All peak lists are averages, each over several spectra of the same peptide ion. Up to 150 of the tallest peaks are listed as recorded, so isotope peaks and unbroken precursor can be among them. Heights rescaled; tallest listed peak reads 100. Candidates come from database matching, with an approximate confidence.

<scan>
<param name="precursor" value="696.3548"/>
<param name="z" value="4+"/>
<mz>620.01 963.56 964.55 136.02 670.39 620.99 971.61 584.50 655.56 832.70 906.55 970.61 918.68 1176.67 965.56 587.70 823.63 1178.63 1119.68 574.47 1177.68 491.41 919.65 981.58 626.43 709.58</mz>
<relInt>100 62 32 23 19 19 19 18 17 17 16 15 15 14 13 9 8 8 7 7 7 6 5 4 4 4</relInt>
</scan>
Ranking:
1. HAAEM(ox)RPGDSVAVIGVGGVGSSC(cam)LQIAK - good, 90%
Modifications: oxidation on M5 and carbamidomethylation on C23
Calculated mass: 2781.3902 Da
Explained intensity: 70%
Stretches of unproven order: H1-D9, S10-V11, V13-V16, S22-K28
Matched peaks: 906.55 [y8], 963.56 [y9], 1119.68 [y11], 1176.67 [y12], 981.58 [b9], 491.41 [b9²⁺], 584.50 [b11²⁺], 620.01 [b12²⁺], 832.70 [b17²⁺], 574.47 [b18³⁺], 626.43 [b20³⁺], 655.56 [b21³⁺], 1178.63 [y24-H2O²⁺], 823.63 [b17-H2O²⁺], 964.55 [y9 M+1], 1177.68 [y12 M+1]

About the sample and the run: The specimen is from Zea mays. Fragmentation method: HCD. Fragment m/z values are accurate only to about 0.5.